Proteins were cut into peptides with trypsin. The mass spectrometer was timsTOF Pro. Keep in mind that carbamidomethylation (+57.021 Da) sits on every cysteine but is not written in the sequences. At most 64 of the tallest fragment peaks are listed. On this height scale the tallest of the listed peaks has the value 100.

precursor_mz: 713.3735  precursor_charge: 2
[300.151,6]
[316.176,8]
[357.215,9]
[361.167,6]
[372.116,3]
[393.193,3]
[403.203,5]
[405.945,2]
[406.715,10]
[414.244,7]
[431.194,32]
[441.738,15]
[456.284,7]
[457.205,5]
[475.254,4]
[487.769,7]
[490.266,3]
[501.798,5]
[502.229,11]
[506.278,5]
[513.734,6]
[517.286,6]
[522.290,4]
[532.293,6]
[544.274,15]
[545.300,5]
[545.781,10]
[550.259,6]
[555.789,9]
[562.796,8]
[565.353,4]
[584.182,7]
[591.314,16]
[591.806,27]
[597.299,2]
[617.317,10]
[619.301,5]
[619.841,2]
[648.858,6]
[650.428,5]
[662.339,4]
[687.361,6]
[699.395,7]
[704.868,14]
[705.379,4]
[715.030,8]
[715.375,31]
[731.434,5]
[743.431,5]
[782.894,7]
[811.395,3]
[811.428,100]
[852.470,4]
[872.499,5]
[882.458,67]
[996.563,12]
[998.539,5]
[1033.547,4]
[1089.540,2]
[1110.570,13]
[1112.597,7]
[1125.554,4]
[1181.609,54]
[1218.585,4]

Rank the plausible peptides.
1. MIADIAPAHISMR (firm)

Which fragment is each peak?
- 393.193: y3 +SMR
- 506.278: y4 +I
- 811.428: y7 +PAH
- 882.458: y8 +A
- 441.738: y8^2+
- 1110.570: y10 +DI
- 555.789: y10^2+
- 1181.609: y11 +A
- 591.314: y11^2+
- 431.194: b4
- 544.274: b5 +I
- 1033.547: b10
- 517.286: b10^2+
- 597.299: b6-H2O
- 617.317: b12-H2O^2+
- 403.203: a4
- 704.868: parent-NH3^2+